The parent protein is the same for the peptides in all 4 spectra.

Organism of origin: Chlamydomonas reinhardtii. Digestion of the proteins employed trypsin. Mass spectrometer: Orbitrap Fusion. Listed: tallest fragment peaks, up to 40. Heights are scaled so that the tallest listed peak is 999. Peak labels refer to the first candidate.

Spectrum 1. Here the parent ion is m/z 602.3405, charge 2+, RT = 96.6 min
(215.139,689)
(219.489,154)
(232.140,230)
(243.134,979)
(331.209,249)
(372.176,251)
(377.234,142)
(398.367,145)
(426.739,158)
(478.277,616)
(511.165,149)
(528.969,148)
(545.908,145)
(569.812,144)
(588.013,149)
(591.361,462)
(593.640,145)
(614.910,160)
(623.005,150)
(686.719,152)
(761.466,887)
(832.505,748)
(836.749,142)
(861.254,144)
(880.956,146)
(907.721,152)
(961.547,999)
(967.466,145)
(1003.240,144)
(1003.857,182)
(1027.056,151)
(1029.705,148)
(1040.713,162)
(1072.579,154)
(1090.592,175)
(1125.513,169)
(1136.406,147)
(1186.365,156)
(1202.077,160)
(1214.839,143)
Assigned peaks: 232.140 (y2 +GR), 331.209 (y3 +V), 478.277 (y4 +F), 591.361 (y5 +L), 761.466 (y7 +GL), 832.505 (y8 +A), 961.547 (y9 +E), 1090.592 (y10 +E), 243.134 (b2 +LE), 372.176 (b3 +E), 1072.579 (y10-H2O), 215.139 (a2)
Top candidate: LEEAGLLFVGR - confident

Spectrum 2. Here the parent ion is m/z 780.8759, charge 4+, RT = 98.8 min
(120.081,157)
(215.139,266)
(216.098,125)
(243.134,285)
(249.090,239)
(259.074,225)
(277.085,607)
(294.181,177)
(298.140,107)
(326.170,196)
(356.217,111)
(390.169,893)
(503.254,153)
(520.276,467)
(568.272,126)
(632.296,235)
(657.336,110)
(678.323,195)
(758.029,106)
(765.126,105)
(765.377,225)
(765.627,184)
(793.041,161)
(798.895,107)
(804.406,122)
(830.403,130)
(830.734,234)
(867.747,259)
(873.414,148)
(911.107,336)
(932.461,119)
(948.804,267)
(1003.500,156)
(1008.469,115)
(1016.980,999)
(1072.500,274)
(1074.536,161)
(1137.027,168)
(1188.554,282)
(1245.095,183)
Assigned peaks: 294.181 (y2 +FK), 520.276 (y4 +PE), 657.336 (y5 +H), 804.406 (y6 +F), 932.461 (y7 +Q), 1003.500 (y8 +A), 1074.536 (y9 +A), 798.895 (y13++), 1016.980 (y17++), 678.323 (y17+++), 1188.554 (y20++ +SQQ), 1245.095 (y21++ +L), 830.403 (y21+++), 873.414 (y22+++ +E), 911.107 (y23+++ +L), 948.804 (y24+++ +I), 277.085 (b2 +M(ox)E), 390.169 (b3 +I), 503.254 (b4 +L), 632.296 (b5 +E), 867.747 (b22+++), 1008.469 (y17-NH3++), 1072.500 (y18-NH3++), 259.074 (b2-H2O), 326.170 (b3-CH4SO), 249.090 (a2), 215.139 (internal-EI-CO), 216.098 (internal-SQ), 243.134 (internal-EI), 356.217 (internal-EIL), 120.081 (imm F), 830.734 (y21+++ isotope)
Top candidate: M(ox)EILELSQQPSDHPYYVAAQFHPEFK - confident

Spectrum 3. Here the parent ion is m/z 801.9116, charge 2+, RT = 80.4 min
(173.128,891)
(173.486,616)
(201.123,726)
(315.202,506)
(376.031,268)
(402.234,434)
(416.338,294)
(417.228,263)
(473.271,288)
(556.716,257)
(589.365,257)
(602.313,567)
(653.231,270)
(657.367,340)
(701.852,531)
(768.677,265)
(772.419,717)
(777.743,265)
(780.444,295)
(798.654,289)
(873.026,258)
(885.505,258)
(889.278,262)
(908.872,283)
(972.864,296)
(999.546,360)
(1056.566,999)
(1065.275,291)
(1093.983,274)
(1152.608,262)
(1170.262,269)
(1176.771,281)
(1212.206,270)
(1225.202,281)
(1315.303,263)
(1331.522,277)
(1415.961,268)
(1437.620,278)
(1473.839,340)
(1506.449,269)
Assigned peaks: 315.202 (y3 +PAK), 402.234 (y4 +S), 473.271 (y5 +A), 602.313 (y6 +E), 772.419 (y8 +AV), 885.505 (y9 +L), 999.546 (y10 +N), 1056.566 (y11 +G), 701.852 (y15++), 201.123 (b2 +SL), 173.128 (a2)
Top candidate: SLAGSMGNLAVEASPAK - confident

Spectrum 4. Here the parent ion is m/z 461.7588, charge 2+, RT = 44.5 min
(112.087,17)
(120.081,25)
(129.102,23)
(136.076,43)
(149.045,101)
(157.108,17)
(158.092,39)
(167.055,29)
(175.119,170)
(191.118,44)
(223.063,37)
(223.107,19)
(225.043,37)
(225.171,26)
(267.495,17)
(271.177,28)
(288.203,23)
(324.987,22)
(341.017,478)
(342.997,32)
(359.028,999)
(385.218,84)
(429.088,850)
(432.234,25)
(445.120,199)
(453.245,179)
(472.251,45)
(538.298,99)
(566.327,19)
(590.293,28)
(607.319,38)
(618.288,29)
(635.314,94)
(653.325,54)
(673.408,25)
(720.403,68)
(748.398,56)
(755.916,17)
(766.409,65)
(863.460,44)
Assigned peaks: 175.119 (y1 +R), 288.203 (y2 +L), 538.298 (y4 +SY), 653.325 (y5 +D), 766.409 (y6 +L), 385.218 (b3 +RLD), 472.251 (b4 +S), 635.314 (b5 +Y), 748.398 (b6 +L), 157.108 (y1-H2O), 158.092 (y1-NH3), 271.177 (y2-NH3), 618.288 (b5-NH3), 607.319 (a5), 720.403 (a6), 453.245 (precursor-NH3++), 112.087 (imm R-NH3), 136.076 (imm Y)
Top candidate: RLDSYLR - confident

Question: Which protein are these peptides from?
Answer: CTP synthase (CHLRE_09g406050v5, A0A2K3DF88).

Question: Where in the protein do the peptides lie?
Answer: LEEAGLLFVGR (494-504), MEILELSQQPSDHPYYVAAQFHPEFK (511-536), RLDSYLR (556-562), SLAGSMGNLAVEASPAK (573-589).

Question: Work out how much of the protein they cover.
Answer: Coverage 10% (61/595 residues).